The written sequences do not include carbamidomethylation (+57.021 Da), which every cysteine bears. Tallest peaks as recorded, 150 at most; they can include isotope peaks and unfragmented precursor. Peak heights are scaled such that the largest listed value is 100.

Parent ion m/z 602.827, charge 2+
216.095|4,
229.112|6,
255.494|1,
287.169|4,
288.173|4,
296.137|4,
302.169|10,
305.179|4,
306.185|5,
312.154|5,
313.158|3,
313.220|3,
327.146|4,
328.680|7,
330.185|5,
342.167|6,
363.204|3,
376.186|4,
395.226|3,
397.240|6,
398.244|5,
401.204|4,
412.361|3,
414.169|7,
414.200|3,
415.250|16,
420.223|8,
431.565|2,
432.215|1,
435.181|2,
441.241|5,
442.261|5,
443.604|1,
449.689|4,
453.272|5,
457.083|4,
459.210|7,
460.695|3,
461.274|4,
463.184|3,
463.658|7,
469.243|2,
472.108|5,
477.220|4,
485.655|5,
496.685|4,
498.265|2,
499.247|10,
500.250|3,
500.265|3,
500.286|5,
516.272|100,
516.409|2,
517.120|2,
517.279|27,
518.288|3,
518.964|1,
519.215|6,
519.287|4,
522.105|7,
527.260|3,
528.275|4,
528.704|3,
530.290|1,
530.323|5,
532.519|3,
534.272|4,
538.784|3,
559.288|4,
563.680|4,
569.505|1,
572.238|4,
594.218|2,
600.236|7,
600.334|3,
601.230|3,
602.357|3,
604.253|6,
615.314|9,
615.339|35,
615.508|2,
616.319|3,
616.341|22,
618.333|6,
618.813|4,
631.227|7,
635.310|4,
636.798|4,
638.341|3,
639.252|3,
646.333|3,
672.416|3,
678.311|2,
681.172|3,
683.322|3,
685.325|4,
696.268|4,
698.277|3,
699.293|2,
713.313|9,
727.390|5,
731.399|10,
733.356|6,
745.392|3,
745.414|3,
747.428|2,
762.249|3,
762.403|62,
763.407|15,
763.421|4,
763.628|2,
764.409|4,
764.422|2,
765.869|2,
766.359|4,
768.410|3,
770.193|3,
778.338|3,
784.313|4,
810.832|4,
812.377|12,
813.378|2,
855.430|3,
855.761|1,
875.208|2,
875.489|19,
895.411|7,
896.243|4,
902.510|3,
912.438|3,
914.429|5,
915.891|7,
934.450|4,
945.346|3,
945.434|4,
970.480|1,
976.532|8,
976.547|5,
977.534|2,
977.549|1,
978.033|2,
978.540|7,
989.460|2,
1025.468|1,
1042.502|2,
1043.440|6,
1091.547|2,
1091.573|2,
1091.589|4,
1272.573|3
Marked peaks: 287.169 y3-18, 302.169 a3, 305.179 y3, 312.154 b3-18, 461.274 internal TIFV, 498.265 y5-18, 499.247 y5-17, 500.250 y5-17+i, 516.272 y5, 517.279 y5+i, 615.339 y6, 616.341 y6+i, 762.403 y7, 763.407 y7+i, 764.409 y7+2i, 875.489 y8, 976.532 y9, 977.534 y9+i
Best candidate: LDTIFVPNTGK, probability 99%
PTMs: none
Elemental formula: C55H89N13O17
Monoisotopic mass: 1203.6499 Da
Matched intensity: 40%
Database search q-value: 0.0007
Neutral mass: 1203.639 Da
Specificity: one end was not made by the enzyme

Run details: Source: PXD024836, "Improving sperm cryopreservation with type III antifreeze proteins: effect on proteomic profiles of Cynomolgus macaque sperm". Recorded for this sample: organism: Macaca fascicularis; material: sperm. Protease for the digest: trypsin. Spectra were acquired on timsTOF Pro.